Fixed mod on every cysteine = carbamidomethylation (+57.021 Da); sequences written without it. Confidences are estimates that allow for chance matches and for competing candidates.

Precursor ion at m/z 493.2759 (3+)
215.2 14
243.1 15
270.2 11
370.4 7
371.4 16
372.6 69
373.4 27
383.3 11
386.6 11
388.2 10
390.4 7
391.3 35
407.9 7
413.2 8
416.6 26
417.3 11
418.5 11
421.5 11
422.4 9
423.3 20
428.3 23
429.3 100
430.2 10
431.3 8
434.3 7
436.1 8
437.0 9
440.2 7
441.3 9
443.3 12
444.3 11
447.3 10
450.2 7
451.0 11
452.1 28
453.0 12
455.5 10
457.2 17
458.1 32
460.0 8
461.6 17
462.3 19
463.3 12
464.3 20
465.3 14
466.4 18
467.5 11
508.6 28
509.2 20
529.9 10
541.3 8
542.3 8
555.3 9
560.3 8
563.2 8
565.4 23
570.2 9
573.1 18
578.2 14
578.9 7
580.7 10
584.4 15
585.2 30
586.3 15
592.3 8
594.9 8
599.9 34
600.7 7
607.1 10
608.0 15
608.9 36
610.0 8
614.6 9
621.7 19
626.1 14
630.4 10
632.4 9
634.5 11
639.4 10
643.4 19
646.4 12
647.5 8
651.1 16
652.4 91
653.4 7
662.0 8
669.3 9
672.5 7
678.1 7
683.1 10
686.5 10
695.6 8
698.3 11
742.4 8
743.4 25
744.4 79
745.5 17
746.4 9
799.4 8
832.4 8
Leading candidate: SSSSLLASPGHISVK[Label:13C(6)15N(2)]
Confidence: 0.99
Mods: a heavy SILAC label on K15 | Molecular formula: C57[13C]6H108N16[15N]2O22 | Monoisotopic mass: 1476.8028 Da | Explained intensity: 12% | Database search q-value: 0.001 | Protein match: Extended synaptotagmin-2 (ESYT2, A0FGR8) | Organism: Homo sapiens
Peak labels:
652.4  y13^2+
608.9  y12^2+
565.4  y11^2+
462.3  b5
646.4  b7
832.4  y8
434.3  a5

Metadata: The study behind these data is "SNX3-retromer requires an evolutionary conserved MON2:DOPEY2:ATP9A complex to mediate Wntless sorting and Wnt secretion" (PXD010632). Sample: Homo sapiens. Experimental condition: strain: RPE-1; material: cell lysate; extract: GFP nanotrap immunoprecipitation; silac channels: GFP (light), GFP-SNX3 (medium), GFP-SNX12 (heavy). Peptides were generated by digestion with trypsin. Acquired on LTQ Orbitrap Velos with CID. Fragment masses are of low resolution, good to about 0.5 m/z.